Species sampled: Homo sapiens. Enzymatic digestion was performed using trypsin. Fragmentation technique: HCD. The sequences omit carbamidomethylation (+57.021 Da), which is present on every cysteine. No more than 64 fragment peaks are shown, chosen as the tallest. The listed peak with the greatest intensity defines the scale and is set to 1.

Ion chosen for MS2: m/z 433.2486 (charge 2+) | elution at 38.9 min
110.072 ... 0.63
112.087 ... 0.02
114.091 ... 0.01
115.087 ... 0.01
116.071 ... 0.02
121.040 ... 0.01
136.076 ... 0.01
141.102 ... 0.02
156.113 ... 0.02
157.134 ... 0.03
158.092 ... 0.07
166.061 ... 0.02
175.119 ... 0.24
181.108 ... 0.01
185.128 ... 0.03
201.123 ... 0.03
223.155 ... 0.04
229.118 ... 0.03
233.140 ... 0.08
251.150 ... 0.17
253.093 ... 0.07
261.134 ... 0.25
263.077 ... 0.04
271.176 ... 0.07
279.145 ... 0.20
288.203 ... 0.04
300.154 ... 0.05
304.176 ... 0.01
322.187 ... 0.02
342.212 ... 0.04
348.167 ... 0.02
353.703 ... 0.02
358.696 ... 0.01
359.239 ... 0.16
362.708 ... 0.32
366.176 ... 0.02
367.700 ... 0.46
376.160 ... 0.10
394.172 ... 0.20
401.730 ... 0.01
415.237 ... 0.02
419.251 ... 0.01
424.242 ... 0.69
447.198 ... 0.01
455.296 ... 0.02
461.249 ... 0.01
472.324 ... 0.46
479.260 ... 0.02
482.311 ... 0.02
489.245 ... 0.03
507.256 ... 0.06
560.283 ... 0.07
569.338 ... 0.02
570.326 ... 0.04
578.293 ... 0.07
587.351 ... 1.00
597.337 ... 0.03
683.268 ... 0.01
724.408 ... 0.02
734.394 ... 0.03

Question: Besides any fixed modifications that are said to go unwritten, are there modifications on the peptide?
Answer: Modified: yes (acetylation on the N-terminus).

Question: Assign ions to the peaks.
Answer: y(1) = 175.119, y(2) = 288.203, y(3) = 359.239, y(4) = 472.324, y(5) = 587.351, y(6) = 724.408, y(6) 2+ = 362.708, b(2) = 279.145, b(3) = 394.172, b(4) = 507.256, b(5) = 578.293, y(1)-NH3 = 158.092, y(2)-NH3 = 271.176, y(3)-NH3 = 342.212, y(4)-NH3 = 455.296, y(5)-H2O = 569.338, y(5)-NH3 = 570.326, y(6)-H2O 2+ = 353.703, b(2)-H2O = 261.134, b(3)-H2O = 376.160, b(4)-H2O = 489.245, b(5)-H2O = 560.283, a(1) = 114.091, a(2) = 251.150, a(3) = 366.176, a(4) = 479.260, precursor-H2O 2+ = 424.242, internal LA-CO = 157.134, internal LA = 185.128, internal DL-CO = 201.123, internal DL = 229.118, internal HD = 253.093, internal DLA = 300.154, imm(H) = 110.072, imm(R-NH3) = 112.087

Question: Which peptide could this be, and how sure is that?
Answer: (ac)-VHDLALR (prob. 99%)

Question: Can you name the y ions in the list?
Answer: y1, y2, y3, y4, y5 and y6.

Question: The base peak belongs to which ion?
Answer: m/z 587.351 is assigned as y(5), that is, the last 5 residues (DLALR), charge 1+.